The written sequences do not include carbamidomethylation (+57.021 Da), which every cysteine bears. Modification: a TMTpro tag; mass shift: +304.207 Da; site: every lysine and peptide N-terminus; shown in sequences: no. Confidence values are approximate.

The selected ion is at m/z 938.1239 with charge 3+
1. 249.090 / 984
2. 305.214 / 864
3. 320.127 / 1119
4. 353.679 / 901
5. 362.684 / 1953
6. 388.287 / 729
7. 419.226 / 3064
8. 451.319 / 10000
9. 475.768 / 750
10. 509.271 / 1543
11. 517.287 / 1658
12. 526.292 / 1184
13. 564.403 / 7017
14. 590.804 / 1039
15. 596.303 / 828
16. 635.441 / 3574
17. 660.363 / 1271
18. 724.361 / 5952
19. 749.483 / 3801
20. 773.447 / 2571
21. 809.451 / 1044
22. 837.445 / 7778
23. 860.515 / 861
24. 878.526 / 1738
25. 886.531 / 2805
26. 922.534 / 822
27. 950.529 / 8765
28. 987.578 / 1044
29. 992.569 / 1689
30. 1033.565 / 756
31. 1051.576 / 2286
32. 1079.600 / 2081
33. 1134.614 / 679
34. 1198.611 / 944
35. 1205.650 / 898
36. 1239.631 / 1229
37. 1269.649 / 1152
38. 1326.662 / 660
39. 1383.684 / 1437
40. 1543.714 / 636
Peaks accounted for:
249.090 TM[Oxidation] internal
305.214 whole tag
320.127 TM[Oxidation]A internal
451.319 y(1)
509.271 b(2)
564.403 y(2)
596.303 b(3)
635.441 y(3)
660.363 b(4)-CH4SO
724.361 b(4)
749.483 y(4)
773.447 b(5)-CH4SO
809.451 a(5)
837.445 b(5)
860.515 y(5)-H2O
878.526 y(5)
886.531 b(6)-CH4SO
922.534 a(6)
950.529 b(6)
987.578 b(7)-CH4SO
992.569 y(6)
1033.565 b(7)-H2O
1051.576 b(7)
1079.600 y(7)
1134.614 b(8)-CH4SO
1198.611 b(8)
1205.650 b(9)-CH4SO
1239.631 y(8)
1269.649 b(9)
1326.662 y(9)
1383.684 y(10)
1543.714 y(11)
Suggested sequence: GM[Oxidation]SQLITM[Oxidation]ACGSCSNENALK
ID confidence: almost certain
Mods: oxidation on M2 and oxidation on M8
Formula: C101[13C]14H196N28[15N]4O40S4
Mass error: -0.8 ppm
Share of listed intensity explained: 87%
Precursor neutral mass: 2811.350 Da
Order not shown by the fragments: G1-M2

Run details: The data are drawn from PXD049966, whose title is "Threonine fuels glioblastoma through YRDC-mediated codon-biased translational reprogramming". Sample organism: Homo sapiens. The protease used was trypsin. Setup: Orbitrap Fusion Lumos, HCD.